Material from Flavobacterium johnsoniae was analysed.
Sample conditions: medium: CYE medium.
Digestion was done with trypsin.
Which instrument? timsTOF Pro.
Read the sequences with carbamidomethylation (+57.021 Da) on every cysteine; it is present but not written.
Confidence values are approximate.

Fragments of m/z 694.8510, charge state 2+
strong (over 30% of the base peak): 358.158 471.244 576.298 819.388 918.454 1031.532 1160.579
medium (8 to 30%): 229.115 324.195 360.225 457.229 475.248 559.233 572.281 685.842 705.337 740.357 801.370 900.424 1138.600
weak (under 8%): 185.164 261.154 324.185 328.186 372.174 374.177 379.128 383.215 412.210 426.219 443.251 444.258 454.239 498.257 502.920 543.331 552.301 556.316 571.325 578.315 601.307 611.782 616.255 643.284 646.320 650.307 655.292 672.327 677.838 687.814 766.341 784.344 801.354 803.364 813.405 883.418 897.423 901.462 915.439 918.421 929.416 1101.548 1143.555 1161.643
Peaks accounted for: {"229.115": "b2", "261.154": "y2", "358.158": "b3", "360.225": "y3", "372.174": "internal-EEL", "443.251": "a4", "471.244": "b4", "475.248": "y4", "552.301": "b5-H2O", "572.281": "y10-NH3++", "576.298": "y5", "685.842": "parent-H2O++", "705.337": "y6", "801.370": "y7-H2O", "813.405": "b7", "819.388": "y7", "897.423": "b8-NH3", "900.424": "y8-H2O", "918.454": "y8", "1031.532": "y9", "1143.555": "y10-NH3", "1160.579": "y10"}
Suggested sequence: VEELVNETDVNK (0.99)
Elemental formula: C58H97N15O24; Monoisotopic mass: 1387.6831 Da; Explained intensity: 71%; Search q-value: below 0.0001; Organism: Flavobacterium johnsoniae; Measured neutral mass: 1387.687 Da; Stretches of unproven order: V1-E2, N11-K12